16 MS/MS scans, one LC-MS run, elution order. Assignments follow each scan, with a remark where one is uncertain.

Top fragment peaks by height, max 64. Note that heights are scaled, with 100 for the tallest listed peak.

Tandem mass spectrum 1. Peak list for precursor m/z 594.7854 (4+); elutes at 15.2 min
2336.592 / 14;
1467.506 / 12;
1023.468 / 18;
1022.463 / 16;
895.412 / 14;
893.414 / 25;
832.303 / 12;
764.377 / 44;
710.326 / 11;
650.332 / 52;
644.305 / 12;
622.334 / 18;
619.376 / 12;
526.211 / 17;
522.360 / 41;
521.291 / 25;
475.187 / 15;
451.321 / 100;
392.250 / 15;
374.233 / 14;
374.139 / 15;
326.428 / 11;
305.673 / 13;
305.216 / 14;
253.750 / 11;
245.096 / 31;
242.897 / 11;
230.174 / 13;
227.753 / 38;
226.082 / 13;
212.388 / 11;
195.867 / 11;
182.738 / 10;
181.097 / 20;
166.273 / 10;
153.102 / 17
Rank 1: (tmtpro)-SEENEEPM(ox)ETDQNAK(tmtpro) picked at isotope +1
Posterior probability: 0.98
Protein: Heat shock 70 kDa protein 4 (HSPA4, P34932)
Protein positions: 503-517
Species: Homo sapiens
Order not fixed by the main ion series: P7-N13
Peak assignments: 451.321 [y(1)] | 650.332 [b(3)] | 764.377 [b(4)] | 522.360 [y(2)] | 245.096 [int PM(ox)] | 893.414 [b(5)] | 521.291 [b(2)] | 1023.468 [b(6) isotope] | 622.334 [a(3)] | 1022.463 [b(6)] | 392.250 [b(1)] | 374.139 [int EPM(ox)] | 475.187 [int PM(ox)ET] | 305.216 [tag ion] | 619.376 [y(3)-NH3]

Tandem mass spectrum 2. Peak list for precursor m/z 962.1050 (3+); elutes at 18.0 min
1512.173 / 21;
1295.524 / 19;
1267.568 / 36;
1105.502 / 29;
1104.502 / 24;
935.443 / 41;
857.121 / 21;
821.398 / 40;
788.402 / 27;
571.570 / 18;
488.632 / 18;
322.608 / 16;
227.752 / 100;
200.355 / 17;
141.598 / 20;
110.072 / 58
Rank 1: (tmtpro)-NASEDNHSENTLYSNDNGSNLQR picked at isotope +1
Posterior probability: 0.65
Competing matches: (tmtpro)-NASEDNHSEN(deam)TLYSNDNGSNLQR (confidence 0.20)
Protein: Serum response factor-binding protein 1 (SRFBP1, Q8NEF9)
Protein positions: 138-160
Species: Homo sapiens
Peak assignments for the first candidate: 110.072 [imm H] | 935.443 [b(6)] | 821.398 [b(5)] | 1267.568 [y(11)] | 1105.502 [y(10) isotope] | 788.402 [y(7)] | 1104.502 [y(10)]

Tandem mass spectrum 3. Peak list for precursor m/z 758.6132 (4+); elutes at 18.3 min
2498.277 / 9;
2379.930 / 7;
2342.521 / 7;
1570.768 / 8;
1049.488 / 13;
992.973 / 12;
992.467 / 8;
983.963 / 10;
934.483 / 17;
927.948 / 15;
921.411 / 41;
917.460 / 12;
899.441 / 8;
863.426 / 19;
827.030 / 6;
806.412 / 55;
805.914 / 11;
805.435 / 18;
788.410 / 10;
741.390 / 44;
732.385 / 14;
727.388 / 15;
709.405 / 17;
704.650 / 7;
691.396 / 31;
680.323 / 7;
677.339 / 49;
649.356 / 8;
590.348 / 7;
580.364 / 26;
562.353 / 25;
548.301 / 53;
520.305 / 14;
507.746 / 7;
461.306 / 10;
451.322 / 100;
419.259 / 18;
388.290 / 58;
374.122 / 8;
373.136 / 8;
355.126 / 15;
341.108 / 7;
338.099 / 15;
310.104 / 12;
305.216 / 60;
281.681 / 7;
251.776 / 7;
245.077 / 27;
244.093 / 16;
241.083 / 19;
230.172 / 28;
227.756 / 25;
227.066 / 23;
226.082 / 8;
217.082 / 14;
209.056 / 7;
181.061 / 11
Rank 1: none found

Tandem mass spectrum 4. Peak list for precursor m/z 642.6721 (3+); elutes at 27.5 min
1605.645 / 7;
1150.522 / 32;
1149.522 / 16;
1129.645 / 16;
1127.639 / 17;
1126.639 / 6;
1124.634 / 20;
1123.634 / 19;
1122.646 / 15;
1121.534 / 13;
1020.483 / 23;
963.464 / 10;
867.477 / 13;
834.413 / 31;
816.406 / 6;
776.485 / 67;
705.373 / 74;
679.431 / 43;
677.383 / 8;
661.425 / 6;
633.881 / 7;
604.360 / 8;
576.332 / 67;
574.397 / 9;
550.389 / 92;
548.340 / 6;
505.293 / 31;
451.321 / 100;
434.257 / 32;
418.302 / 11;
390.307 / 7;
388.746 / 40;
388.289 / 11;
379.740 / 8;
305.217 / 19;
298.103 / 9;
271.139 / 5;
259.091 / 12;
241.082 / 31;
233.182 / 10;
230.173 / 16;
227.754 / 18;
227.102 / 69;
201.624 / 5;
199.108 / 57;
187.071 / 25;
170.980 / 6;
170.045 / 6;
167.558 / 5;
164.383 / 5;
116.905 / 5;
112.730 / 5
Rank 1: (tmtpro)-EAAEEEGEPEVK(tmtpro) picked at isotope +1
Posterior probability: 0.99
Protein: Tyrosyl-DNA phosphodiesterase 2 (TDP2, O95551)
Protein positions: 12-23
Species: Homo sapiens
Order not fixed by the main ion series: none
Peak assignments: 451.321 [y(1)] | 550.389 [y(2)] | 705.373 [b(4)] | 227.102 [int EP] | 776.485 [y(4)] | 576.332 [b(3)] | 199.108 [int EP-CO] | 679.431 [y(3)] | 388.746 [y(4)++] | 434.257 [b(1)] | 1150.522 [b(8) isotope] | 505.293 [b(2)] | 241.082 [int EE-H2O] | 834.413 [b(5)] | 187.071 [int EG] | 1020.483 [b(7)] | 305.217 [tag ion] | 1149.522 [b(8)] | 1121.534 [a(8)] | 259.091 [int EE] | 963.464 [b(6)] | 677.383 [a(4)] | 379.740 [y(4)-H2O++] | 816.406 [b(5)-H2O] | 548.340 [a(3)] | 661.425 [y(3)-H2O]

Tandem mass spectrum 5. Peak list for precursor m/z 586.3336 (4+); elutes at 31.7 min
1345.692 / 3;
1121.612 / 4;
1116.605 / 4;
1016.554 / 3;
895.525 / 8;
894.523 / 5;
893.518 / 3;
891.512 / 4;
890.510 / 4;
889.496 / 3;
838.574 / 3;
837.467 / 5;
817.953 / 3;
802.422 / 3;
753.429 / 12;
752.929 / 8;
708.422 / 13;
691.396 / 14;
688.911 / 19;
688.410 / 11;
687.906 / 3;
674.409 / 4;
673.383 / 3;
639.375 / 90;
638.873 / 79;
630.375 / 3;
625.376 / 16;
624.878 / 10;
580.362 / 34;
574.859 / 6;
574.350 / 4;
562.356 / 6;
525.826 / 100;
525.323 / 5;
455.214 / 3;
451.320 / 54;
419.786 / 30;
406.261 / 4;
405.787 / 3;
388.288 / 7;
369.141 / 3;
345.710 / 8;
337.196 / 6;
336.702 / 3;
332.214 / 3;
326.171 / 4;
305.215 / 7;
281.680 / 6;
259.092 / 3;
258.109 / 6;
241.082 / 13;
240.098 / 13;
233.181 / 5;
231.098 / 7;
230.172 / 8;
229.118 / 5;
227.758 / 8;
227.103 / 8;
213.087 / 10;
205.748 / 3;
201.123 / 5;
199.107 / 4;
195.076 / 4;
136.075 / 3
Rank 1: (tmtpro)-TK(tmtpro)PDPEVEEQEK(tmtpro) picked at isotope +1
Posterior probability: 0.99
Protein: Mediator of RNA polymerase II transcription subunit 8 (MED8, Q96G25)
Protein positions: 111-122
Species: Homo sapiens
Order not fixed by the main ion series: P3-D4
Peak assignments: 525.826 [b(4)++] | 639.375 [b(6)++ isotope] | 638.873 [b(6)++] | 451.320 [y(1)] | 580.362 [y(2)] | 419.786 [b(2)++] | 688.911 [b(7)++ isotope] | 691.396 [y(3)-NH3] | 241.082 [int EE-H2O] | 240.098 [int EQ-H2O] | 708.422 [y(3)] | 753.429 [b(8)++ isotope] | 688.410 [b(7)++] | 213.087 [int PD] | 345.710 [y(3)-H2O++] | 227.103 [int PE] | 752.929 [b(8)++] | 305.215 [tag ion] | 231.098 [int EE-CO] | 258.109 [int EQ] | 281.680 [y(2)-H2O++] | 562.356 [y(2)-H2O] | 229.118 [int EV] | 837.467 [y(4)] | 201.123 [int EV-CO] | 199.107 [int PE-CO] | 574.350 [b(5)++] | 406.261 [b(1)] | 326.171 [int PEV] | 259.092 [int EE] | 455.214 [int PEVE]

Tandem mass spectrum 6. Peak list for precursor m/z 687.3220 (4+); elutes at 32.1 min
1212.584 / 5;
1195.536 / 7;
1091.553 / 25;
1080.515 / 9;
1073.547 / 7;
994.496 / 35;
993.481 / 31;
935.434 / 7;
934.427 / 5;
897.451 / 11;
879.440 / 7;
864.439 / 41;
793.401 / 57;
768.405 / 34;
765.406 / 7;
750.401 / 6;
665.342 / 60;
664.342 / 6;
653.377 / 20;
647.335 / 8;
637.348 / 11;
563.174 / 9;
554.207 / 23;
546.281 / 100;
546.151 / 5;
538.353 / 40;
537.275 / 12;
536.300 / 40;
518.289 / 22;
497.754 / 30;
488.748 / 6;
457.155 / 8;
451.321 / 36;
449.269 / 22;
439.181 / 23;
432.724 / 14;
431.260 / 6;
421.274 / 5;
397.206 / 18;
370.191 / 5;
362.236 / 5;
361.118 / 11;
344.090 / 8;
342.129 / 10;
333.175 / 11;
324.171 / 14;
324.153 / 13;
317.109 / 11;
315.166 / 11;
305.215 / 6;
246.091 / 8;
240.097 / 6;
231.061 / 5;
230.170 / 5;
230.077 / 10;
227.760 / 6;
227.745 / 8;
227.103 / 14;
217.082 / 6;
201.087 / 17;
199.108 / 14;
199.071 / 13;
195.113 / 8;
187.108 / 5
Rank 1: (tmtpro)-GSSEQAESDNMDVPPEDDSK(tmtpro) picked at isotope +1
Posterior probability: 0.95
Protein: Interleukin enhancer-binding factor 3 (ILF3, Q12906)
Protein positions: 55-74
Species: Homo sapiens
Order not fixed by the main ion series: N10-V13
Peak assignments: 546.281 [y(7)++] | 665.342 [b(4)] | 793.401 [b(5)] | 864.439 [b(6)] | 538.353 [y(2)] | 536.300 [b(3)] | 451.321 [y(1)] | 994.496 [y(6)] | 768.405 [y(4)] | 993.481 [b(7)] | 497.754 [y(6)++] | 1091.553 [y(7)] | 439.181 [int PPED] | 554.207 [int PPEDD] | 518.289 [b(3)-H2O] | 449.269 [b(2)] | 653.377 [y(3)] | 201.087 [int AE] | 199.108 [int PE-CO] | 227.103 [int PE] | 324.153 [int PPE] | 199.071 [int SE-H2O] | 537.275 [y(7)-H2O++] | 361.118 [int DNM] | 317.109 [int SDN] | 637.348 [a(4)] | 897.451 [y(5)] | 230.077 [int DN] | 342.129 [int PED] | 1080.515 [b(8)] | 457.155 [int PEDD] | 195.113 [int PP] | 647.335 [b(4)-H2O] | 246.091 [int NM] | 879.440 [y(5)-H2O] | 1195.536 [b(9)] | 1073.547 [y(7)-H2O] | 765.406 [a(5)] | 305.215 [tag ion] | 488.748 [y(6)-H2O++] | 750.401 [y(4)-H2O] | 217.082 [int SE] | 431.260 [b(2)-H2O] | 231.061 [int DD] | 421.274 [a(2)] | 362.236 [b(1)]

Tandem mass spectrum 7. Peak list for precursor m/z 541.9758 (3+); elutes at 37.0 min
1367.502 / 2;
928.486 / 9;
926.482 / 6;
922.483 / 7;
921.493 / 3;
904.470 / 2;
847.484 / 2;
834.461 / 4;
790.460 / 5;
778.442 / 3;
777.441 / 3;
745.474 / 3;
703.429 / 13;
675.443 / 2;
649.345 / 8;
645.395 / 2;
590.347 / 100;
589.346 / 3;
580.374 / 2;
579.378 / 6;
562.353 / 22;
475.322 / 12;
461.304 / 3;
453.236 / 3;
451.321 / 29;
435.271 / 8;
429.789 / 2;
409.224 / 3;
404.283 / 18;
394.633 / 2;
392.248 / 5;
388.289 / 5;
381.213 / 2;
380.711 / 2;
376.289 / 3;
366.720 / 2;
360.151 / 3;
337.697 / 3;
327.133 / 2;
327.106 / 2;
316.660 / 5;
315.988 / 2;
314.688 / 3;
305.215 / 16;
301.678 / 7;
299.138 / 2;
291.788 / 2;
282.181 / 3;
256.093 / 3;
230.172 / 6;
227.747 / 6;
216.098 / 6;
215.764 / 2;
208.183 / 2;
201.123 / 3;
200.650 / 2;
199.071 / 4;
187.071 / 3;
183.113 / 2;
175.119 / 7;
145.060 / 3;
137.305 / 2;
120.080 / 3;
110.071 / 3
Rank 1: (tmtpro)-VADISGDT(-h2o)QK(tmtpro)
Posterior probability: 0.75
Competing matches: (tmtpro)-VADISGD(-h2o)TQK(tmtpro) (confidence 0.15)
Protein: Staphylococcal nuclease domain-containing protein 1 (SND1, Q7KZF4)
Protein positions: 504-513
Species: Homo sapiens
Peak assignments for the first candidate: 590.347 [b(3)] | 451.321 [y(1)] | 562.353 [a(3)] | 404.283 [b(1)] | 305.215 [tag ion] | 703.429 [b(4)] | 475.322 [b(2)] | 579.378 [y(2)] | 790.460 [b(5)] | 834.461 [y(5)] | 199.071 [int DT(-h2o)] | 145.060 [int SG] | 376.289 [a(1)] | 201.123 [int IS] | 187.071 [int AD] | 777.441 [y(4)] | 256.093 [int GDT(-h2o)] | 921.493 [y(6)] | 409.224 [y(5)-NH3++] | 645.395 [y(3)-NH3] | 847.484 [b(6)] | 380.711 [y(4)-NH3++] | 904.470 [y(6)-NH3] | 183.113 [int IS-H2O]

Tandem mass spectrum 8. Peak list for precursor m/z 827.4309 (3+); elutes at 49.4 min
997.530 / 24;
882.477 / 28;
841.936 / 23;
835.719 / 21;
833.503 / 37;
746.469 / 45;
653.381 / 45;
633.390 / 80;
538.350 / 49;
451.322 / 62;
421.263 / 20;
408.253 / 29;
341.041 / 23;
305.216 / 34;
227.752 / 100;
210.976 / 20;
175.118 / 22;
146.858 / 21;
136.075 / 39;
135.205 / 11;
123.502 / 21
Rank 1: (tmtpro)-LSQISAGETEYNTQDSK(tmtpro) picked at isotope +1
Posterior probability: 0.80
Competing matches: (tmtpro)-LSQISAGETEYN(deam)TQDSK(tmtpro) (confidence 0.05)
Protein: Neurobeachin-like protein 1 (NBEAL1, Q6ZS30)
Protein positions: 2678-2694
Species: Homo sapiens
Peak assignments for the first candidate: 633.390 [b(3)] | 451.322 [y(1)] | 538.350 [y(2)] | 653.381 [y(3)] | 746.469 [b(4)] | 136.075 [imm Y] | 833.503 [b(5)] | 305.216 [tag ion] | 882.477 [y(5)]

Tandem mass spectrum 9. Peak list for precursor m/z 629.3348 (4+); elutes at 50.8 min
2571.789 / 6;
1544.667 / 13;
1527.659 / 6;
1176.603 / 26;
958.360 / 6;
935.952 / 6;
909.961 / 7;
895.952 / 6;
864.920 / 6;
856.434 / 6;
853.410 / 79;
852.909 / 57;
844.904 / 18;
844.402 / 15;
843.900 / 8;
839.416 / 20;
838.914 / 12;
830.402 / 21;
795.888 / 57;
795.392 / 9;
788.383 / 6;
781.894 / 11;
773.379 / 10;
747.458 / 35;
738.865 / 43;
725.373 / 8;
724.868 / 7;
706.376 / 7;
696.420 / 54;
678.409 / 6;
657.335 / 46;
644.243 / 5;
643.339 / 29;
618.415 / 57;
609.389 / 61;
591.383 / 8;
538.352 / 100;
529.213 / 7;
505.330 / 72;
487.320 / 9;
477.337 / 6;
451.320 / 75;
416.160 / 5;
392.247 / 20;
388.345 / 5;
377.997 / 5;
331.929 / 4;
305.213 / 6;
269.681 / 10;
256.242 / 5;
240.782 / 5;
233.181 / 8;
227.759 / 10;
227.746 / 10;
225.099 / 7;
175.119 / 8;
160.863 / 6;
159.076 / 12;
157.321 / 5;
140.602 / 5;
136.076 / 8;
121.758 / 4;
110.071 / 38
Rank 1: (tmtpro)-SLLEGQEDHYNNLSASK(tmtpro) picked at isotope +1
Posterior probability: 0.99
Protein: Keratin, type I cytoskeletal 19 (KRT19, P08727)
Protein positions: 382-398
Species: Homo sapiens
Order not fixed by the main ion series: G5-D8
Peak assignments: 538.352 [y(2)] | 853.410 [b(12)++ isotope] | 451.320 [y(1)] | 505.330 [b(2)] | 609.389 [y(3)] | 795.888 [b(11)++] | 618.415 [b(3)] | 852.909 [b(12)++] | 696.420 [y(4)] | 657.335 [b(9)++] | 738.865 [b(10)++] | 110.071 [imm H] | 747.458 [b(4)] | 1176.603 [b(8)] | 392.247 [b(1)] | 844.904 [b(12)-NH3++ isotope] | 844.402 [b(12)-NH3++] | 159.076 [int SA] | 269.681 [y(2)++] | 487.320 [b(2)-H2O] | 136.076 [imm Y] | 843.900 [b(12)-H2O++] | 591.383 [y(3)-H2O] | 529.213 [int HYNN] | 477.337 [a(2)] | 678.409 [y(4)-H2O] | 305.213 [tag ion]

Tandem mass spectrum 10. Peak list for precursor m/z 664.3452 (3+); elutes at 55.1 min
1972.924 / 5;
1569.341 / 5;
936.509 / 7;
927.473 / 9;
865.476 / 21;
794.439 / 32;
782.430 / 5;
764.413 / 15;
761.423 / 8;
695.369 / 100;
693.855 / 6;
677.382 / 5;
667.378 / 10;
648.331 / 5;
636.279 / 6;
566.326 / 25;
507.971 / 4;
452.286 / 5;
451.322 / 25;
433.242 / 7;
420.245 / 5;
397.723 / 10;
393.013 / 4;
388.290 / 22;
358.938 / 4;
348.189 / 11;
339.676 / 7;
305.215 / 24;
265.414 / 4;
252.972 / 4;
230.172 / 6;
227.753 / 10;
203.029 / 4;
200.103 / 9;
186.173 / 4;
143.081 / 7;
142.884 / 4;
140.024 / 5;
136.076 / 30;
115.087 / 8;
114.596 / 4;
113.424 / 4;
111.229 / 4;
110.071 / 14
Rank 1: (tmtpro)-FNEVAAQYSED(-h2o)K(tmtpro)
Posterior probability: 0.35
Competing matches: (tmtpro)-FNEVAAQYSE(-h2o)DK(tmtpro) (confidence 0.35); (tmtpro)-FNEVAAQYS(-h2o)EDK(tmtpro) (confidence 0.20)
Protein: Peptidyl-prolyl cis-trans isomerase NIMA-interacting 4 (PIN4, Q9Y237)
Protein positions: 64-75
Species: Homo sapiens
Peak assignments for the first candidate: 695.369 [b(3)] | 794.439 [b(4)] | 136.076 [imm Y] | 451.322 [y(1)] | 566.326 [b(2)] | 305.215 [tag ion] | 865.476 [b(5)] | 764.413 [y(4)] | 667.378 [a(3)] | 200.103 [int AQ] | 927.473 [y(5)] | 115.087 [int AA-CO] | 936.509 [b(6)] | 143.081 [int AA] | 452.286 [b(1)] | 677.382 [y(3)]

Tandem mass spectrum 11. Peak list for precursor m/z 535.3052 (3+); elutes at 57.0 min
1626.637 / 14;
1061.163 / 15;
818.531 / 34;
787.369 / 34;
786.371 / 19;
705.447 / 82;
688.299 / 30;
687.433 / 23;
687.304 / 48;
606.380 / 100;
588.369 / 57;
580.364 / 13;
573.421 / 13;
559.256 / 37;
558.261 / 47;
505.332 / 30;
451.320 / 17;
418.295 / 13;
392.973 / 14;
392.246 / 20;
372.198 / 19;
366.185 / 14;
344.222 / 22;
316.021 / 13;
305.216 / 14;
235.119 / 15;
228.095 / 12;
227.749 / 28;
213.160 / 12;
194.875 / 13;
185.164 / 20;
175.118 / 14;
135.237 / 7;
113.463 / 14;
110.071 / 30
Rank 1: (tmtpro)-SITVLVEGENT(-h2o)R
Posterior probability: 0.85
Protein: DNA replication licensing factor MCM7 (MCM7, P33993)
Protein positions: 252-263
Species: Homo sapiens
Order not fixed by the main ion series: G8-E9, N10-T11
Peak assignments: 606.380 [b(3)] | 705.447 [b(4)] | 588.369 [b(3)-H2O] | 687.304 [y(6)] | 558.261 [y(5)] | 818.531 [b(5)] | 505.332 [b(2)] | 687.433 [b(4)-H2O] | 392.246 [b(1)] | 185.164 [int VL-CO] | 372.198 [y(3)] | 786.371 [y(7)] | 305.216 [tag ion] | 175.118 [y(1)] | 213.160 [int VL]

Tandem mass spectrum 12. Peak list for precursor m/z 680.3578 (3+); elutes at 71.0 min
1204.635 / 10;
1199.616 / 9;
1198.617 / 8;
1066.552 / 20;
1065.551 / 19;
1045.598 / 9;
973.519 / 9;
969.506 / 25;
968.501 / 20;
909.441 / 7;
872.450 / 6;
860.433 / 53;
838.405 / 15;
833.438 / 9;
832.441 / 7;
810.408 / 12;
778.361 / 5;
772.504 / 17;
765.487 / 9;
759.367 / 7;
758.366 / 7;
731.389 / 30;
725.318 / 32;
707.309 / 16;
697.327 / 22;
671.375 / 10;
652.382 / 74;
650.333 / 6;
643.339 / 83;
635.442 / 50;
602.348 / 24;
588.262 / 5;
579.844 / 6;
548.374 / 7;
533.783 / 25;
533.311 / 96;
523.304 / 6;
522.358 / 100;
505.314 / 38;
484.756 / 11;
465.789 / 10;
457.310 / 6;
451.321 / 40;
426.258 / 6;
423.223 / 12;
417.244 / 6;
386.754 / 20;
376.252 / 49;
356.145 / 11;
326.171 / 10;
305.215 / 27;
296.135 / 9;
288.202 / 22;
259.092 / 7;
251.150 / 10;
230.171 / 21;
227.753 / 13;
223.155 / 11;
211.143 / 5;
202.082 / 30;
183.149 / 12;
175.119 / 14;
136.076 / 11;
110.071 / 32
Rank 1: (tmtpro)-APEEELPPLDPEEIR picked at isotope +1
Posterior probability: 0.90
Protein: Ribonucleoprotein PTB-binding 1 (RAVER1, Q8IY67)
Protein positions: 31-45
Species: Homo sapiens
Order not fixed by the main ion series: P2-E3, P8-L9, P11-E12
Peak assignments: 643.339 [y(5)] | 860.433 [b(5)] | 376.252 [b(1)] | 731.389 [b(4)] | 305.215 [tag ion] | 969.506 [y(8) isotope] | 602.348 [b(3)] | 288.202 [y(2)] | 1066.552 [y(9) isotope] | 968.501 [y(8)] | 1065.551 [y(9)] | 175.119 [y(1)] | 423.223 [int PPLD] | 484.756 [y(8)++] | 356.145 [int PEE] | 326.171 [int PLD] | 973.519 [b(6)] | 833.438 [a(5) isotope] | 832.441 [a(5)] | 759.367 [y(6) isotope] | 758.366 [y(6)] | 417.244 [y(3)]

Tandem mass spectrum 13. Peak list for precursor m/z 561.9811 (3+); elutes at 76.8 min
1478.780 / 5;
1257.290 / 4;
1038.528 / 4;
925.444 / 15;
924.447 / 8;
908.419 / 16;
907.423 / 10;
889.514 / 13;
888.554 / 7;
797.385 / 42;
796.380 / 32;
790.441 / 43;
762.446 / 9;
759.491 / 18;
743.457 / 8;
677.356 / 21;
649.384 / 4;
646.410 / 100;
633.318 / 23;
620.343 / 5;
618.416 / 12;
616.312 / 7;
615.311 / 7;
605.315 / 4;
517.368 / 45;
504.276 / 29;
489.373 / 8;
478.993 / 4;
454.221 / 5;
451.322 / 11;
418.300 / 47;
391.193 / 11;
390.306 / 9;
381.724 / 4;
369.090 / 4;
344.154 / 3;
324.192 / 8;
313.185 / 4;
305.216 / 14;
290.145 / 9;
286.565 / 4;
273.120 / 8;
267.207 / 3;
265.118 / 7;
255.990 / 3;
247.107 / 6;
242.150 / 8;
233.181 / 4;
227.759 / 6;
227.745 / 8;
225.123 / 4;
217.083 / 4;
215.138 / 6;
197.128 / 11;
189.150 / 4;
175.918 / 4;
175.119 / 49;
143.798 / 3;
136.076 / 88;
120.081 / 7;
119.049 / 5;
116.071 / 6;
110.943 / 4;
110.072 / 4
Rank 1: (tmtpro)-LVEIQYELTDR picked at isotope +1
Posterior probability: 0.99
Protein: ARF GTPase-activating protein GIT2 (GIT2, Q14161)
Protein positions: 219-229
Species: Homo sapiens
Order not fixed by the main ion series: none
Peak assignments: 646.410 [b(3)] | 136.076 [imm Y] | 175.119 [y(1)] | 418.300 [b(1)] | 517.368 [b(2)] | 797.385 [y(6) isotope] | 796.380 [y(6)] | 504.276 [y(4)] | 633.318 [y(5)] | 759.491 [b(4)] | 908.419 [y(7)-NH3 isotope] | 925.444 [y(7) isotope] | 305.216 [tag ion] | 618.416 [a(3)] | 197.128 [int LT-H2O] | 391.193 [y(3)] | 907.423 [y(7)-NH3] | 390.306 [a(1)] | 290.145 [y(2)] | 489.373 [a(2)] | 924.447 [y(7)] | 273.120 [y(2)-NH3] | 242.150 [int IQ] | 616.312 [y(5)-H2O isotope] | 615.311 [y(5)-H2O] | 215.138 [int LT] | 217.083 [int TD]

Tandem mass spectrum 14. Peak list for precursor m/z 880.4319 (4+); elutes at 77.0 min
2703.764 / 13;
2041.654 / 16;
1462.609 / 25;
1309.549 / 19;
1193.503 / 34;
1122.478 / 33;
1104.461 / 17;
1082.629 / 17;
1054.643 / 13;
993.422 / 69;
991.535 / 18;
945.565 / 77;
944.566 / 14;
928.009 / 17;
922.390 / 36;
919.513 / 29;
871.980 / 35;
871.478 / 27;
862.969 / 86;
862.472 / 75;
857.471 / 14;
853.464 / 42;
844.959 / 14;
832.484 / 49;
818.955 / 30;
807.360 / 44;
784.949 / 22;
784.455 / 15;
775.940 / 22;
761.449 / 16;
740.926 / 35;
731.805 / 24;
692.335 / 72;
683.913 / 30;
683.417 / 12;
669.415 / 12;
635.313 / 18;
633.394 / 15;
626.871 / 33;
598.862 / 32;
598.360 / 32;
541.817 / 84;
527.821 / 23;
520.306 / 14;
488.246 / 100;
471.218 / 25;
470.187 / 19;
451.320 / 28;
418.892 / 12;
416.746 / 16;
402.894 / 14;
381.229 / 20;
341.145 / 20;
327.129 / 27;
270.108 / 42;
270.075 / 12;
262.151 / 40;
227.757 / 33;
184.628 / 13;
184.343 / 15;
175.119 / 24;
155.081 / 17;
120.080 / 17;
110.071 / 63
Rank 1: (tmtpro)-SQLQALHIGLDSSSIGSGPGDAEADDGFPESR picked at isotope +1
Posterior probability: 0.99
Protein: Rho-associated protein kinase 2 (ROCK2, O75116)
Protein positions: 1121-1152
Species: Homo sapiens
Order not fixed by the main ion series: S1-Q2, G16-G18, P19-D21, P29-E30
Peak assignments: 488.246 [y(4)] | 862.969 [b(14)-NH3++] | 541.817 [b(7)++] | 945.565 [b(6)] | 862.472 [b(14)-H2O++] | 692.335 [y(6)] | 993.422 [y(9)] | 110.071 [imm H] | 832.484 [b(5)] | 807.360 [y(7)] | 270.108 [int PGD] | 262.151 [y(2)] | 922.390 [y(8)] | 740.926 [b(11)++] | 871.980 [b(14)++ isotope] | 1193.503 [y(11)] | 1122.478 [y(10)] | 626.871 [b(9)++] | 598.862 [b(8)++ isotope] | 598.360 [b(8)++] | 683.913 [b(10)++ isotope] | 818.955 [b(13)-H2O++] | 919.513 [b(15)-NH3++] | 327.129 [int GPGD] | 871.478 [b(14)++] | 1462.609 [y(14)] | 471.218 [y(4)-NH3] | 731.805 [y(14)++] | 175.119 [y(1)] | 341.145 [int PGDA] | 470.187 [int PGDAE] | 635.313 [y(5)] | 991.535 [b(17)-NH3++] | 1104.461 [y(10)-H2O] | 120.080 [imm F] | 928.009 [b(15)++] | 1082.629 [b(7)] | 155.081 [int GP] | 761.449 [b(4)] | 633.394 [b(3)] | 520.306 [b(2)] | 683.417 [b(10)++]

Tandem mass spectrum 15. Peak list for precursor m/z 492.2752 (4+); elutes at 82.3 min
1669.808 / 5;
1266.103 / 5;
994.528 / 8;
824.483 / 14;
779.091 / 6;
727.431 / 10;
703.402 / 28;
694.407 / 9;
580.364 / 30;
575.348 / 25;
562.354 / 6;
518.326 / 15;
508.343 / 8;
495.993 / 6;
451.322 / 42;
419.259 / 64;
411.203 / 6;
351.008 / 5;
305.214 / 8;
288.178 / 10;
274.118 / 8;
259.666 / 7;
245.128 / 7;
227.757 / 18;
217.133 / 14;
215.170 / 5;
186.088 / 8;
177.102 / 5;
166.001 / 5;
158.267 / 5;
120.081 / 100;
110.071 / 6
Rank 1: (tmtpro)-NVGQFSGFPFEK(tmtpro) picked at isotope +1
Posterior probability: 0.99
Protein: Protein DEK (DEK, P35659)
Protein positions: 126-137
Species: Homo sapiens
Order not fixed by the main ion series: F5-G7
Peak assignments: 120.081 [imm F] | 419.259 [b(1)] | 451.322 [y(1)] | 580.364 [y(2)] | 703.402 [b(4)] | 575.348 [b(3)] | 518.326 [b(2)] | 217.133 [int FP-CO] | 824.483 [y(4)] | 727.431 [y(3)] | 994.528 [b(7)] | 186.088 [int GQ] | 305.214 [tag ion] | 245.128 [int FP] | 562.354 [y(2)-H2O]

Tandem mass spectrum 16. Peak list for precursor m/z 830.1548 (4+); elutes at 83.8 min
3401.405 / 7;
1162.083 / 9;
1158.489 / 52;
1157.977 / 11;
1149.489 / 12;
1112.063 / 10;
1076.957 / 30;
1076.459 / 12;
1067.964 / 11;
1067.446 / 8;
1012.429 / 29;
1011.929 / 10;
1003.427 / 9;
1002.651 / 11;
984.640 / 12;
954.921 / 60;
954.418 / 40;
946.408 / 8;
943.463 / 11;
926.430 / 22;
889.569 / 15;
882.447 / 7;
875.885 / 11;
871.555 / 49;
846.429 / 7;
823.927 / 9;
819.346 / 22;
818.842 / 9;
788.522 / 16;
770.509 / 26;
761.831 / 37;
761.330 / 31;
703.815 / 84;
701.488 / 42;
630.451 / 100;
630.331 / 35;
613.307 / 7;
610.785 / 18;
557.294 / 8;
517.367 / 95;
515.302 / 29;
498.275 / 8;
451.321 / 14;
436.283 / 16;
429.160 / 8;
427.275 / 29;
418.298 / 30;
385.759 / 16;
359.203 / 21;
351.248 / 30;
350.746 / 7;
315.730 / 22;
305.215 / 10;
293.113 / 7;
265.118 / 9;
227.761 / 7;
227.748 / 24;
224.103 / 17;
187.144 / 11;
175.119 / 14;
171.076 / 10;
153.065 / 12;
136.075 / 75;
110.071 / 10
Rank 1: no confident match

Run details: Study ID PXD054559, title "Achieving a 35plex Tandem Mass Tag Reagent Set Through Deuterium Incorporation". The sample originates from Homo sapiens. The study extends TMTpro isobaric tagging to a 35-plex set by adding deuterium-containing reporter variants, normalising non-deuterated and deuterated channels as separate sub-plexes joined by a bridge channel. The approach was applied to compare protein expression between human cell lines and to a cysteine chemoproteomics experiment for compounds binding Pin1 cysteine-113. Sample details: material: cells. Peptides were generated by digestion with trypsin. Fragment ions were generated by HCD.